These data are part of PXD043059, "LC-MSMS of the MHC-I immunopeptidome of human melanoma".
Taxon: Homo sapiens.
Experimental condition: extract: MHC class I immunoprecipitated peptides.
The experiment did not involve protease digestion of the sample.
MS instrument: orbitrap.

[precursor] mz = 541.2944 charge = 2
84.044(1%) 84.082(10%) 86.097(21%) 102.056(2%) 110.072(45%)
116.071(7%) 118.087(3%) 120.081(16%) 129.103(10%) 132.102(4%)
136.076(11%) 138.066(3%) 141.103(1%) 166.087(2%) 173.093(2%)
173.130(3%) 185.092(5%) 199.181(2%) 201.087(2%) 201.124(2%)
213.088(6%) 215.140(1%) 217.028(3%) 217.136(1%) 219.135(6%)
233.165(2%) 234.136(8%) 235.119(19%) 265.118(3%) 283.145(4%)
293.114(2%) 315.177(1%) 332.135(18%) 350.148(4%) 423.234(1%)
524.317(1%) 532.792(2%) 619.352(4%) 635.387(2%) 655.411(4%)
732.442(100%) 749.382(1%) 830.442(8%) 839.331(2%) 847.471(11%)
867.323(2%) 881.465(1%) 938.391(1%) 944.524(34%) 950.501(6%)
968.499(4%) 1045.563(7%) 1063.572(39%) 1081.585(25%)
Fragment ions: 86.097 -> L/I immonium, 110.072 -> H immonium, 120.081 -> F immonium, 132.102 -> y1+, 185.092 -> internal PD-CO, 201.124 -> y2-H2O+, 213.088 -> internal PD, 219.135 -> y2+, 235.119 -> b2+, 332.135 -> b3-H2O+, 350.148 -> b3+, 635.387 -> y5+, 732.442 -> y6+, 830.442 -> y7-NH3+, 847.471 -> y7+, 944.524 -> y8+, 1081.585 -> parent+
Proposed sequence: HPDPFLRSL
Chance of being right: 99%
PTMs: none; Bond coverage: 6 of 8; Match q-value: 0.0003; Protein: DmX-like protein 2 (DMXL2, Q8TDJ6); Protein positions: 1792-1800